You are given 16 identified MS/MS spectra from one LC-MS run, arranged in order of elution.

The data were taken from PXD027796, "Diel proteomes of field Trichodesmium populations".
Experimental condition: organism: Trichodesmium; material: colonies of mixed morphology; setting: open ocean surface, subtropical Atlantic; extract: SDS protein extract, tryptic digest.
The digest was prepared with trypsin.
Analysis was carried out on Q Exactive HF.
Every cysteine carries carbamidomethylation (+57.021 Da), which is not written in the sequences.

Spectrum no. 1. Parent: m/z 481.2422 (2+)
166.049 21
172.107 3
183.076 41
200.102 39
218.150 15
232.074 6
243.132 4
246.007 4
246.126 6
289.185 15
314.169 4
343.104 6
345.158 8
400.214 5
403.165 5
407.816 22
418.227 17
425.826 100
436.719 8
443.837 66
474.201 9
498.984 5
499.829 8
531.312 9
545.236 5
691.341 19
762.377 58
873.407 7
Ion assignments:
y2	218.150
y3	289.185
y4	418.227
y5	531.312
y6	691.341
y7	762.377
b2	200.102
y4-H2O	400.214
y8-NH3	873.407
y8-H2O++	436.719
b2-NH3	183.076
a2	172.107
internal AC	232.074
internal LE	243.132
internal LEA	314.169
internal ACL	345.158
internal CLE	403.165
internal ACLE	474.201
Candidates, best first: {"AQACLEAAK": "secure, 99%"}
PTMs: only the fixed ones | Formula: C39H68N12O14S | Precursor mass error: -0.0 ppm | Bond coverage: 6 of 8

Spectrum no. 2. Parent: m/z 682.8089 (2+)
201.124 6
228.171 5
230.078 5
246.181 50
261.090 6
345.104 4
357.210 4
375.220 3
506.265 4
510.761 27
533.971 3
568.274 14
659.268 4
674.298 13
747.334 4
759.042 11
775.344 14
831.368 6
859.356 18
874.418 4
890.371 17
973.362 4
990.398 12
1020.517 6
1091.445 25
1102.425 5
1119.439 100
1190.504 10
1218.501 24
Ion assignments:
y2	246.181
y3	375.220
y4	506.265
y9	1020.517
y9++	510.761
y10++	568.274
b2	230.078
b3	345.104
b6	659.268
b8	859.356
b9	990.398
b10	1119.439
b11	1218.501
y2-H2O	228.171
y3-H2O	357.210
b9-NH3	973.362
a10	1091.445
precursor-NH3++	674.298
internal EM	261.090
Candidates, best first: {"NDDGTRAEMEVK": "secure, 99%"}
PTMs: none | Formula: C53H89N17O23S | Precursor mass error: -0.4 ppm | Bond coverage: 7 of 11

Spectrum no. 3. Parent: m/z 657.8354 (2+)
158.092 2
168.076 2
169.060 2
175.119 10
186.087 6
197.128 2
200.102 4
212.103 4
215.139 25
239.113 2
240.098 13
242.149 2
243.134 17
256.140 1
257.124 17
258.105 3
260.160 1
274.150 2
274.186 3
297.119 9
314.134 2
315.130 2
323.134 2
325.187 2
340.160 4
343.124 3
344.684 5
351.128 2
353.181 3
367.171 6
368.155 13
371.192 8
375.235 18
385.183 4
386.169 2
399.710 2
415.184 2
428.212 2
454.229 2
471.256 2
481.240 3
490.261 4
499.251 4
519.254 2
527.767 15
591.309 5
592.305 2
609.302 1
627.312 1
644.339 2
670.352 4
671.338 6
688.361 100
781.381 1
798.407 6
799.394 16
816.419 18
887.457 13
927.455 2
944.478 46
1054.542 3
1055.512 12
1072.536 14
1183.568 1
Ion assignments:
y1	175.119
y2	274.186
y3	375.235
y4	490.261
y5	591.309
y6	688.361
y6++	344.684
y7	816.419
y8	887.457
y9	944.478
y10	1072.536
b2	243.134
b3	371.192
b4	428.212
b5	499.251
b6	627.312
y1-NH3	158.092
y6-H2O	670.352
y6-NH3	671.338
y7-H2O	798.407
y7-NH3	799.394
y7-H2O++	399.710
y9-NH3	927.455
y10-NH3	1055.512
y10-H2O++	527.767
y11-H2O	1183.568
b3-H2O	353.181
b5-H2O	481.240
b6-H2O	609.302
a2	215.139
a5	471.256
internal QG	186.087
internal AQ	200.102
internal QGA	257.124
internal EQG-H2O	297.119
internal PTD	314.134
internal EQG	315.130
internal QGAQ	385.183
internal EQGA	386.169
internal PTDT	415.184
Candidates, best first: {"LEQGAQPTDTVR": "secure, 99%"}
PTMs: none | Formula: C54H91N17O21 | Precursor mass error: -1.0 ppm | Bond coverage: 10 of 11

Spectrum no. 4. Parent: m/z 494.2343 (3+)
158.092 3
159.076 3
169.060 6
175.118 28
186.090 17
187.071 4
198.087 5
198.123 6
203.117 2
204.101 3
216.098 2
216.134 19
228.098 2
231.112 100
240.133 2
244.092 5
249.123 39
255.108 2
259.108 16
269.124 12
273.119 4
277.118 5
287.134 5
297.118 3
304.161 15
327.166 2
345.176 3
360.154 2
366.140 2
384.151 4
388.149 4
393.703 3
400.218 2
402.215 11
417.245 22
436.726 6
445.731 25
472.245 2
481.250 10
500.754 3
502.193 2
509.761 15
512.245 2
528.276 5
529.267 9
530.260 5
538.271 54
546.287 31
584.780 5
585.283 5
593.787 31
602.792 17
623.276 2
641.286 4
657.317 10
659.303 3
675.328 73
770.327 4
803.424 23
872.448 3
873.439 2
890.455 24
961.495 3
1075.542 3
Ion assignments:
y1	175.118
y2	304.161
y3	417.245
y4	546.287
y5	675.328
y6	803.424
y6++	402.215
y7	890.455
y7++	445.731
y8	961.495
y8++	481.250
y9++	509.761
y10	1075.542
y10++	538.271
y11++	602.792
b2	277.118
y1-NH3	158.092
y2-NH3	287.134
y3-NH3	400.218
y4-H2O	528.276
y5-H2O	657.317
y6-NH3++	393.703
y7-H2O	872.448
y7-H2O++	436.726
y8-H2O++	472.245
y9-H2O++	500.754
y11-H2O++	593.787
b2-H2O	259.108
b3-H2O	388.149
b5-H2O	502.193
a2	249.123
internal AS	159.076
internal EG-H2O	169.060
internal EG	187.071
internal GAS-H2O	198.087
internal SK-H2O	198.123
internal GAS	216.098
internal SK	216.134
internal EGG	244.092
internal GGAS	273.119
internal SKE-H2O	327.166
internal SKE	345.176
Candidates, best first: {"EFEGGASKEEIER": "secure, 99%"}
PTMs: none | Formula: C62H97N17O25 | Precursor mass error: -2.1 ppm | Bond coverage: 11 of 12

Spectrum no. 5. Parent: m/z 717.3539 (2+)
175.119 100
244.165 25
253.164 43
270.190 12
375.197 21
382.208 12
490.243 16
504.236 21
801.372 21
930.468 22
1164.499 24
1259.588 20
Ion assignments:
y1	175.119
y3	375.197
y4	504.236
y7	801.372
y10	1164.499
b2	270.190
b8	930.468
b11	1259.588
b2-NH3	253.164
b3-NH3	382.208
Candidates, best first: {"IREFSPAEEAER": "probable, 90%"}
PTMs: none | Formula: C61H96N18O22 | Precursor mass error: -1.0 ppm | Bond coverage: 5 of 11

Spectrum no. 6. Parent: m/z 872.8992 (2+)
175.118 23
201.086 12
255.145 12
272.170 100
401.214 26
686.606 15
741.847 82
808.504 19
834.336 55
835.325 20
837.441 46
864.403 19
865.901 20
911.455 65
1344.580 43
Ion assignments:
y1	175.118
y2	272.170
y3	401.214
y9	911.455
y14++	741.847
b7	834.336
b13	1344.580
y2-NH3	255.145
Candidates, best first: {"FDDRNADGLAGPDEPR": "probable, 90%"}
PTMs: none | Formula: C72H109N23O28 | Precursor mass error: +1.5 ppm | Bond coverage: 5 of 15

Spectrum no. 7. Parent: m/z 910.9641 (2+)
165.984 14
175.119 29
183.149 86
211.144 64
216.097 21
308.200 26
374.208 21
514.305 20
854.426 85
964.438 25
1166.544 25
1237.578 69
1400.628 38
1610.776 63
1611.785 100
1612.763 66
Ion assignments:
y1	175.119
y8	964.438
y10	1166.544
y11	1237.578
y12	1400.628
y14	1610.776
y15++	854.426
b2	211.144
b3	308.200
a2	183.149
internal PLY	374.208
y14 isotope	1611.785
Candidates, best first: {"LPPLYATTEEGAQFQR": "secure, 99%"}
PTMs: none | Formula: C82H125N21O26 | Precursor mass error: +1.7 ppm | Bond coverage: 8 of 15

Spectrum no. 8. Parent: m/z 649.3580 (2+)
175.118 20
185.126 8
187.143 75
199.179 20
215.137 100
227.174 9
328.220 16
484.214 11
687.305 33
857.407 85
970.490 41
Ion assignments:
y1	175.118
y6	687.305
y8	857.407
y9	970.490
b2	215.137
b3	328.220
y4-NH3	484.214
a2	187.143
internal LL-CO	199.179
internal LL	227.174
Candidates, best first: {"TLLIGLGENPDR": "probable, 90%"}
PTMs: none | Formula: C56H96N16O19 | Precursor mass error: -1.8 ppm | Bond coverage: 5 of 11

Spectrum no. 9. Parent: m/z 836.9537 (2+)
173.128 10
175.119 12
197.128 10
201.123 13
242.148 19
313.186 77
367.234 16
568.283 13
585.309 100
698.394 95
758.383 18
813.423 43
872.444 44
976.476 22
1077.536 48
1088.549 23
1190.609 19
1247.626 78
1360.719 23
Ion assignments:
y1	175.119
y5	585.309
y6	698.394
y7	813.423
y8	976.476
y9	1077.536
y10	1190.609
y11	1247.626
y12	1360.719
b3	313.186
y5-NH3	568.283
internal QL	242.148
Candidates, best first: {"IAQLGLTYDIPGQQR": "secure, 99%"}
PTMs: none | Formula: C74H121N21O23 | Precursor mass error: -0.9 ppm | Bond coverage: 9 of 14

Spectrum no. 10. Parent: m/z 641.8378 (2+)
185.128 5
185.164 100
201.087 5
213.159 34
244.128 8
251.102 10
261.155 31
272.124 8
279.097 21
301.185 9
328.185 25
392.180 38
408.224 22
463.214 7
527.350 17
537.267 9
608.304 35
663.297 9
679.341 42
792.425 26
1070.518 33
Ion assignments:
y2	261.155
y3	408.224
y4	537.267
y5	608.304
y6	679.341
y7	792.425
y9	1070.518
b2	213.159
b3	328.185
y2-NH3	244.128
a2	185.164
internal LA	185.128
internal AE	201.087
internal DY-CO	251.102
internal AAE	272.124
internal DY	279.097
internal DYL	392.180
Candidates, best first: {"IVDYLAAEFNK": "secure, 99%"}
PTMs: none | Formula: C60H91N13O18 | Precursor mass error: +0.4 ppm | Bond coverage: 8 of 10

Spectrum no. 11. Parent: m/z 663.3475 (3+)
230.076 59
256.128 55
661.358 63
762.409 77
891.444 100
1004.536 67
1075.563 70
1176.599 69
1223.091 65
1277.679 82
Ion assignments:
y6	661.358
y7	762.409
y8	891.444
y9	1004.536
y10	1075.563
y11	1176.599
y12	1277.679
b2	230.076
internal PGT	256.128
Candidates, best first: {"DNPGTLLTTAIETSSSKPR": "probable, 90%"}
PTMs: none | Formula: C83H142N24O32 | Precursor mass error: -0.8 ppm | Bond coverage: 8 of 18

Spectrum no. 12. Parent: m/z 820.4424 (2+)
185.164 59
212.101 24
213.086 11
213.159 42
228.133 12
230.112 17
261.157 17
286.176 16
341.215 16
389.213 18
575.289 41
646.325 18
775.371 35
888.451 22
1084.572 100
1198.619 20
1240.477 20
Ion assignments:
y4	389.213
y5	575.289
y6	646.325
y7	775.371
y8	888.451
y10	1084.572
y11	1198.619
b2	213.159
b3	341.215
a2	185.164
internal NP	212.101
internal VQ	228.133
internal QT	230.112
Candidates, best first: {"IVQTNPVLEAWGNAK": "secure, 99%"}
PTMs: none | Formula: C74H118N20O22 | Precursor mass error: -1.7 ppm | Bond coverage: 9 of 14

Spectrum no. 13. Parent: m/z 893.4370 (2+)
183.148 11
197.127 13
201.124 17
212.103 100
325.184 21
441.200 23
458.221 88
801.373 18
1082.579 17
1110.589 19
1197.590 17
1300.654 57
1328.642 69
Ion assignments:
y4	458.221
b7	801.373
b10	1110.589
b11	1197.590
b12	1328.642
y4-NH3	441.200
a10	1082.579
a12	1300.654
internal PV	197.127
internal PN	212.103
internal PNL	325.184
Candidates, best first: {"GLDRETEPVLSMPNLD": "probable, 90%"}
PTMs: none | Formula: C75H124N20O28S | Precursor mass error: -1.1 ppm | Bond coverage: 4 of 15

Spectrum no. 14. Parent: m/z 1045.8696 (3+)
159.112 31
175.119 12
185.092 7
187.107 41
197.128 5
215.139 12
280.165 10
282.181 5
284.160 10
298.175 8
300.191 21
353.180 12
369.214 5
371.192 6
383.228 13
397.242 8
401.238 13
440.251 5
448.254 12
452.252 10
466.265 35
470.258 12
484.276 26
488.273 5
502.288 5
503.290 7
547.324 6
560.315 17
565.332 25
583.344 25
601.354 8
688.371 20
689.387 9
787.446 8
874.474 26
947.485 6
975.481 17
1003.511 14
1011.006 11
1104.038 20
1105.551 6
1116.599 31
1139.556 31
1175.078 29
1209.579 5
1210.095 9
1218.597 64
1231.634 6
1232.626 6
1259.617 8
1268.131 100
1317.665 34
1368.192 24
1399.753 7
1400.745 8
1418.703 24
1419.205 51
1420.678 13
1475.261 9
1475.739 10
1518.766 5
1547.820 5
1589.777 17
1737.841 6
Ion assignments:
y1	175.119
y4	503.290
y5	560.315
y6	688.371
y7	787.446
y8	874.474
y9	1003.511
y10	1116.599
y11	1231.634
y28++	1418.703
y29++	1475.261
b2	187.107
b3	300.191
b5	488.273
b24++	1175.078
b3-H2O	282.181
b4-H2O	369.214
b5-H2O	470.258
a2	159.112
internal ADLA	371.192
internal VLST	401.238
y28++ isotope	1419.205
Candidates, best first: {"SVLSTTVASADLAGRFPSGSDLESVQGSLQR": "probable, 90%"}
PTMs: none | Formula: C132H219N39O49 | Precursor mass error: +0.8 ppm | Bond coverage: 12 of 30

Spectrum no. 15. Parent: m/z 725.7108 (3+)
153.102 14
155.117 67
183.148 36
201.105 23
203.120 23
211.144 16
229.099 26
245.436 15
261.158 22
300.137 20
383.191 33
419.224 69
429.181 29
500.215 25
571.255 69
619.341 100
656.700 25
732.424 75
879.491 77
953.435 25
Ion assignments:
y2	261.158
y4	419.224
y6	619.341
y7	732.424
y8	879.491
a2	203.120
internal PL-CO	183.148
internal MP-CO	201.105
internal PL	211.144
internal MP	229.099
internal PMA	300.137
internal PLGD	383.191
internal PMAE	429.181
internal PMAEA	500.215
internal PMAEAA	571.255
Candidates, best first: {"VMPMAEAAPLGDLFITVTGNK": "probable, 90%"}
PTMs: none | Formula: C97H159N23O29S2 | Precursor mass error: -0.4 ppm | Bond coverage: 5 of 20

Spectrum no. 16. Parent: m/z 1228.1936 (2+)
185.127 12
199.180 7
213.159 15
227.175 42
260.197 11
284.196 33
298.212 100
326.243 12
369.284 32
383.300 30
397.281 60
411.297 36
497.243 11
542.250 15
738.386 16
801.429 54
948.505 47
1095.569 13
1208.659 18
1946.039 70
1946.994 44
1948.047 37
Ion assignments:
y2	260.197
y7	801.429
y8	948.505
y9	1095.569
y10	1208.659
y18	1946.039
b2	227.175
b3	298.212
b4	411.297
a2	199.180
a4	383.300
internal LA	185.127
internal LV	213.159
internal ALV	284.196
internal LALV	397.281
Candidates, best first: {"ILALVPGGIGDQILFFPTLDDLK": "probable, 90%"}
PTMs: none | Formula: C117H187N25O32 | Precursor mass error: -1.9 ppm | Bond coverage: 9 of 22